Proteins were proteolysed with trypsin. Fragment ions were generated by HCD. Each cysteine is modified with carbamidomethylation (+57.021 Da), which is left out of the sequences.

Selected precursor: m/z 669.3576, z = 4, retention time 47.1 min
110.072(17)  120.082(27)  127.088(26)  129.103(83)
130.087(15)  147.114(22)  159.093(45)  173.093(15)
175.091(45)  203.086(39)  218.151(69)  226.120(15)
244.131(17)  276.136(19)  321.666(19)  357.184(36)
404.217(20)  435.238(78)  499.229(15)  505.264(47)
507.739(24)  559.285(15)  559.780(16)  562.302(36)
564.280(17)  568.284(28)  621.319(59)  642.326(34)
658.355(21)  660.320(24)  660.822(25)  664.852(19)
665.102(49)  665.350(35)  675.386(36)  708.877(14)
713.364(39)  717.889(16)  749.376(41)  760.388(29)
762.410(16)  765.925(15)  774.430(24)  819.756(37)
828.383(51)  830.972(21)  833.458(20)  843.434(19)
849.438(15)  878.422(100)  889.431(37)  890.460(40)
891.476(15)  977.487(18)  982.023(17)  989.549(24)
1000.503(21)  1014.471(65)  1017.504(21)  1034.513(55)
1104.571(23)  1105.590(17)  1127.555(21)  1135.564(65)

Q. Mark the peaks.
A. y1 = 147.114; y2 = 218.151; y4 = 404.217; y5 = 505.264; y6 = 642.326; y6^2 = 321.666; y7 = 713.364; y7^2 = 357.184; y8 = 828.383; y9 = 1014.471; y9^2 = 507.739; y10 = 1127.555; y10^2 = 564.280; y15^2 = 843.434; y24^3 = 849.438; b5 = 562.302; b6 = 675.386; b8 = 833.458; b10 = 989.549; b11 = 1104.571; b14^2 = 717.889; b15^2 = 774.430; b16^2 = 830.972; b23^3 = 819.756; y1-H2O = 129.103; y1-NH3 = 130.087; y5-H2O^2 = 244.131; y9-NH3^2 = 499.229; b6-NH3 = 658.355; b14-H2O^2 = 708.877; parent-H2O^4 = 664.852; parent-NH3^4 = 665.102; Imm-H = 110.072; Imm-W = 159.093; parent-NH3^4 isotope = 665.350

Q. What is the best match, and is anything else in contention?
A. KGNYVLSAGVDKTTIIWDAHTGEAK
Estimated probability: 99%
Alternatives: nothing close